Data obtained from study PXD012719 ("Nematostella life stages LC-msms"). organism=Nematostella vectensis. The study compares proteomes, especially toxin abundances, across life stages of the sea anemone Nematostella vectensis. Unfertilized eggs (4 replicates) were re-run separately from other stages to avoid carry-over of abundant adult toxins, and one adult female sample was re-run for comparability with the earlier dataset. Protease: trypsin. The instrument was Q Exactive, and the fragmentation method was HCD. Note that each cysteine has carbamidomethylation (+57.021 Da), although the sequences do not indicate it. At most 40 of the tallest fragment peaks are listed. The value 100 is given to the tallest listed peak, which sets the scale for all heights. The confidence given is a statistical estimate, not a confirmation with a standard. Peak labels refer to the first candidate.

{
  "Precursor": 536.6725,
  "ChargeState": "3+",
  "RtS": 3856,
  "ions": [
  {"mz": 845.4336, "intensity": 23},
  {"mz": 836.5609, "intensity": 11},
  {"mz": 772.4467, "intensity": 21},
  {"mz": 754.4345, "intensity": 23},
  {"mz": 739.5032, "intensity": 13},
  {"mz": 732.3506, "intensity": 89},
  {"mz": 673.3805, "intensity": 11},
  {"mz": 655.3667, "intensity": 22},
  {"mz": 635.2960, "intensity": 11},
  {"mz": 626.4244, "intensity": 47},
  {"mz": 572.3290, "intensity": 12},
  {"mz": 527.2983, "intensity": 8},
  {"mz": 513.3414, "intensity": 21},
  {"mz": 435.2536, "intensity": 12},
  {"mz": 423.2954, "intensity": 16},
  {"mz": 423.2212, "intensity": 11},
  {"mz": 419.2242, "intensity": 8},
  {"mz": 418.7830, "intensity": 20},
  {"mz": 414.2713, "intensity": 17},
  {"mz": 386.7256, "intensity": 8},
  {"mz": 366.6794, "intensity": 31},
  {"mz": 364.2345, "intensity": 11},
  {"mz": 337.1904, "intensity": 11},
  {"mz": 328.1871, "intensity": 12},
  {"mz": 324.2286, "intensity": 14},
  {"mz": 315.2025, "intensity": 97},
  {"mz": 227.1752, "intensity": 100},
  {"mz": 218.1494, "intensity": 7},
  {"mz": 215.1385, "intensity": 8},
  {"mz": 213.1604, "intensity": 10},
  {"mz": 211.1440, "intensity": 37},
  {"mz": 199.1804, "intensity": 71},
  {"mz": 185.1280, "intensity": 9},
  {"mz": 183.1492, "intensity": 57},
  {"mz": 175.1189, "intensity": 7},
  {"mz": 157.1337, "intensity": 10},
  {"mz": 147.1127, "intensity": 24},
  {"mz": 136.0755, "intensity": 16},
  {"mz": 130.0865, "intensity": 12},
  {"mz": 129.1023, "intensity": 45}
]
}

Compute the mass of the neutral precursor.
1606.996 Da, calculated as (m/z − 1.00728) × 3.

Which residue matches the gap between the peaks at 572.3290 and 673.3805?
The spacing comes out at 101.0515. That corresponds to threonine (T), residue mass 101.0477.

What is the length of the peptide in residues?
Peptide length = 15 residues.

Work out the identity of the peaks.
[(129.10, "y1-H2O"), (130.09, "y1-NH3"), (147.11, "y1"), (183.15, "int. PI-CO"), (199.18, "a2"), (211.14, "int. PI"), (213.16, "int. IV"), (218.15, "y2"), (227.18, "b2"), (315.20, "y3"), (324.23, "int. PII"), (328.19, "b6-H2O++"), (337.19, "b6++"), (364.23, "b3"), (386.73, "b7++"), (414.27, "y4"), (418.78, "y8++"), (423.30, "int. VPII"), (435.25, "b8++"), (513.34, "y5"), (572.33, "b5"), (626.42, "y6"), (655.37, "b6-H2O"), (673.38, "b6"), (739.50, "y7"), (754.43, "b7-H2O"), (772.45, "b7"), (836.56, "y8")]

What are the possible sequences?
{"ILHHATVPIIVVPAK": "confident, 99%"}

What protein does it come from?
UspA domain-containing protein (NEMVEDRAFT_v1g242153, A7S1A8), residues 139 to 153.

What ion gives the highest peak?
m/z 227.1752, ion b2, the first 2 residues (IL), charge 1+.